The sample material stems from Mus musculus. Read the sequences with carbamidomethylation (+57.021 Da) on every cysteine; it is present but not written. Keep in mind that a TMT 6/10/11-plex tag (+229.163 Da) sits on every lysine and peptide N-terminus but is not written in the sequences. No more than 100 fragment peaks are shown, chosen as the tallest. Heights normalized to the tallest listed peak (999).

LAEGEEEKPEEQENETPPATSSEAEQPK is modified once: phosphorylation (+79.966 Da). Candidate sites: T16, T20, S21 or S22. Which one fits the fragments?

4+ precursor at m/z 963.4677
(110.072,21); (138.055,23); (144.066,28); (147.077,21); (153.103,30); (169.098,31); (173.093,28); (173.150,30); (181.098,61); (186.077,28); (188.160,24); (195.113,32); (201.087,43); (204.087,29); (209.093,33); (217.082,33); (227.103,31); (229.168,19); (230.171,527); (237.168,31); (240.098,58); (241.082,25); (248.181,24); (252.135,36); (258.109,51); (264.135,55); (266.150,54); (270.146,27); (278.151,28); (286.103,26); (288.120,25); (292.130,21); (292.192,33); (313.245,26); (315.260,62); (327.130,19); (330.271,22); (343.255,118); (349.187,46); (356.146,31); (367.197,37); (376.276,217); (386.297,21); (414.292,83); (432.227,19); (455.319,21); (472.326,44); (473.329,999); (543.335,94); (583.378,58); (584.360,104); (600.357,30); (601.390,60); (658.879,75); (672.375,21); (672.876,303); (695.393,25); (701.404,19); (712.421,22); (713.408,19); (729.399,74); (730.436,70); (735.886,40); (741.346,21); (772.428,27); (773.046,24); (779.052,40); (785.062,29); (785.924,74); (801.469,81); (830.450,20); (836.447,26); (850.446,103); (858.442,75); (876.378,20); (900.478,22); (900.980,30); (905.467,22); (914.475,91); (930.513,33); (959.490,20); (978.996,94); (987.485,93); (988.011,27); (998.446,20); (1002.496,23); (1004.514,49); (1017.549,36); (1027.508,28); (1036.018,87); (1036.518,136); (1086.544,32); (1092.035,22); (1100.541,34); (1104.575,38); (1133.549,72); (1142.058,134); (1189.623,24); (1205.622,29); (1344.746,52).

The assignment to T16 agrees with y(12)²⁺ at 735.886 and y(9) at 1205.622, while the assignment to T20 does not. Localization to T16 is in line with y(12)²⁺ at 735.886, y(8) at 1104.575 and y(9) at 1205.622; localization to S21 is not. On the basis of y(12)²⁺ at 735.886, y(7) at 1017.549 and y(8) at 1104.575, the site that fits is T16, not S22. It sits on T16: LAEGEEEKPEEQENET[Phospho]PPATSSEAEQPK.

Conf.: 0.99
Fragment assignments:
mz,ion
473.33,y(2)
230.17,cleaved tag
672.88,b(8)²⁺
376.28,y(1)
1036.52,b(14)²⁺ isotope
1142.06,b(16)-H3PO4²⁺
343.26,b(1)
584.36,y(3)-NH3
850.45,b(11)²⁺
543.34,b(3)
979.00,b(13)²⁺
987.49,b(7)
914.48,b(12)²⁺
1036.02,b(14)²⁺
414.29,b(2)
801.47,y(5)
858.44,b(6)
729.40,b(5)
785.92,b(10)²⁺
730.44,y(4)
315.26,a(1)
601.39,y(3)
240.10,int(EQ-H2O)
583.38,y(3)-H2O
266.15,int(PPA)
1344.75,b(8)
258.11,int(EQ)
201.09,int(AE)
735.89,y(12)²⁺
1104.58,y(8)
367.20,int(PPAT)
1017.55,y(7)
252.14,int(PAT-H2O)
1100.54,b(15)²⁺
930.51,y(6)
217.08,int(SE)
209.09,int(PE-H2O)
195.11,int(PP)
237.17,y(2)²⁺
227.10,int(PE)
356.15,int(PEE)
169.10,int(PA)
600.36,b(4)
1205.62,y(9)
1027.51,b(14)-NH3²⁺
173.09,int(AT)
270.15,int(PAT)
288.12,int(SEA)
905.47,b(12)-H2O²⁺
712.42,y(4)-H2O
1092.04,b(15)-NH3²⁺
455.32,y(2)-H2O
386.30,a(2)
959.49,a(7)
830.45,a(6)
713.41,y(4)-NH3
701.40,a(5)